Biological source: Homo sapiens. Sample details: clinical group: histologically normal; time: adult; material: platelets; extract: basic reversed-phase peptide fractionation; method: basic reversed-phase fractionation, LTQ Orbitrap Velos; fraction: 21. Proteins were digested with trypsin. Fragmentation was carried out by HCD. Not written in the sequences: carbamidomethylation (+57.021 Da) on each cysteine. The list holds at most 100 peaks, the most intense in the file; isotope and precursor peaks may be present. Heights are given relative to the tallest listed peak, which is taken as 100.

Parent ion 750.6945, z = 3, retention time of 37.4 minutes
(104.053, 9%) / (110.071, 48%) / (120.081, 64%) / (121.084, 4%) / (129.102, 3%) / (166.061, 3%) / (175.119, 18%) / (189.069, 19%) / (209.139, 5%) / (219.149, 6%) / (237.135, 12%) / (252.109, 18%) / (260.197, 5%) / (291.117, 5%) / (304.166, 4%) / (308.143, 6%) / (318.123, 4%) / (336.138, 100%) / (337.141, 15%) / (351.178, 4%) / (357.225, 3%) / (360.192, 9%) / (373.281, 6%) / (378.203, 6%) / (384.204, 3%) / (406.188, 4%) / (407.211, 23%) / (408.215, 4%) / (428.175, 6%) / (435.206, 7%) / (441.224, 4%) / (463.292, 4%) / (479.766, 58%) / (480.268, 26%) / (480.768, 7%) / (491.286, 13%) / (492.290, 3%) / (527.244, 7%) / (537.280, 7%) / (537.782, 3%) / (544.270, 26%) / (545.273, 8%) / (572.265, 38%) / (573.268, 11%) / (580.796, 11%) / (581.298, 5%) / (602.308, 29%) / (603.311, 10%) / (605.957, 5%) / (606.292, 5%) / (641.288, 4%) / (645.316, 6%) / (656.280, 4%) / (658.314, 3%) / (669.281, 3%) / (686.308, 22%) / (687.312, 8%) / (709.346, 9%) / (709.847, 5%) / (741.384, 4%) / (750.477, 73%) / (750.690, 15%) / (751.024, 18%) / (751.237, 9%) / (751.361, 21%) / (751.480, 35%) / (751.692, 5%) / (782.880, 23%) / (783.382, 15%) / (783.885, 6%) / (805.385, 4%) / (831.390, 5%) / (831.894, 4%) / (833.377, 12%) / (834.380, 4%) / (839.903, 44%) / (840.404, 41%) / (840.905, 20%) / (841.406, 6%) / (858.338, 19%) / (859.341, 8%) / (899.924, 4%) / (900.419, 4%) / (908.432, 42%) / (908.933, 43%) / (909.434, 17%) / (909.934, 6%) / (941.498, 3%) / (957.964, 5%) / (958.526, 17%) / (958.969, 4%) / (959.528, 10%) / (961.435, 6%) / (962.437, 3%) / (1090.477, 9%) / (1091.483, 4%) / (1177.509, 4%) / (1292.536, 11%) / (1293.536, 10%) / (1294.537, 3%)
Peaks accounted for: 104.053 (Imm-M); 110.071 (Imm-H); 120.081 (Imm-F); 121.084 (Imm-F+i); 175.119 (y1); 189.069 (b2); 209.139 (int VH-CO); 237.135 (int VH); 252.109 (int HN); 304.166 (int GFV); 308.143 (a3); 318.123 (b3-H2O); 336.138 (b3); 337.141 (b3+i); 351.178 (int VHN); 357.225 (int SLR); 384.204 (int FVH); 406.188 (y3); 407.211 (a4); 408.215 (a4+i); 435.206 (b4); 441.224 (int GFVH); 479.766 (y8(2+)); 480.268 (y8(2+)+i); 480.768 (y8(2+)+2i); 537.280 (y9(2+)); 537.782 (y9(2+)+i); 544.270 (a5); 545.273 (a5+i); 572.265 (b5); 573.268 (b5+i); 580.796 (y10(2+)); 581.298 (y10(2+)+i); 602.308 (y5); 603.311 (y5+i); 645.316 (y11(2+)); 658.314 (a6); 669.281 (b6-NH3); 686.308 (b6); 687.312 (b6+i); 709.346 (y12(2+)); 709.847 (y12(2+)+i); 741.384 (y6-NH3); 750.690 (prec(3+)); 751.024 (prec(3+)+i); 751.361 (prec(3+)+2i); 751.692 (prec(3+)+3i); 782.880 (y13(2+)); 783.382 (y13(2+)+i); 783.885 (y13(2+)+2i); 805.385 (a7); 831.390 (y14-NH3(2+)); 831.894 (y14-NH3(2+)+i); 833.377 (b7); 834.380 (b7+i); 839.903 (y14(2+)); 840.404 (y14(2+)+i); 840.905 (y14(2+)+2i); 841.406 (y14(2+)+3i); 899.924 (y15-NH3(2+)); 900.419 (y15-NH3(2+)+i); 908.432 (y15(2+)); 908.933 (y15(2+)+i); 909.434 (y15(2+)+2i); 909.934 (y15(2+)+3i); 941.498 (y8-NH3); 957.964 (y16(2+)); 958.526 (y8); 959.528 (y8+i); 961.435 (b8); 962.437 (b8+i); 1090.477 (b9); 1091.483 (b9+i); 1177.509 (b10); 1292.536 (b11); 1293.536 (b11+i); 1294.537 (b11+2i)
Proposed sequence: MGFVHNFQESN[Deamidated]SLRPVACR - firm
Elemental formula: C96H148N30O29S2; Monoisotopic mass: 2249.0470 Da; Matched intensity: 82%; Backbone bonds with an ion: 13 of 18; Taxon: Homo sapiens; Precursor neutral mass: 2249.062 Da